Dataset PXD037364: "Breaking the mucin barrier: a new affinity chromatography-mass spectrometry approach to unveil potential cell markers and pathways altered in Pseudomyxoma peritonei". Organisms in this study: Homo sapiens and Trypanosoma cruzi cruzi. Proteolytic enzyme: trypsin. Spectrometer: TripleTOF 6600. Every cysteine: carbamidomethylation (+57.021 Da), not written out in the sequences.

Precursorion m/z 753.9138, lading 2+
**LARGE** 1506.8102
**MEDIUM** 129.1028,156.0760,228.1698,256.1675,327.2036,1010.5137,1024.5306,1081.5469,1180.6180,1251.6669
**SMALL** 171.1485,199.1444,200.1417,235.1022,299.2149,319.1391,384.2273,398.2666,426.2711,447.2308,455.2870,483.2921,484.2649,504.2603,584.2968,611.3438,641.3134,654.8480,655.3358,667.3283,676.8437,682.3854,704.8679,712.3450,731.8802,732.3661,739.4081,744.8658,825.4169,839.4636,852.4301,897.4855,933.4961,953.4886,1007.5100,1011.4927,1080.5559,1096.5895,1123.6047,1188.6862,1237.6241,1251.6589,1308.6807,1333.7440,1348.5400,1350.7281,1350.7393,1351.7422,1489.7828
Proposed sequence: INVGGLNHEVLWR (confidence 90%)
Modified residues: none
Monoisotopic mass: 1505.8103 Da
Precursor mass error: +1.8 ppm
Bonds covered: 4 of 12
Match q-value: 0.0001
Source protein: Potassium voltage-gated channel subfamily B member 2 (KCNB2, Q92953)
Species: Homo sapiens
Order not shown by the fragments: I1-V3, G5-L6, H8-R13
Peaks accounted for: {"a2": 200.14, "b3": 327.20, "b4": 384.23, "y6": 839.46, "y7": 953.49, "y9": 1123.60, "y10": 1180.62}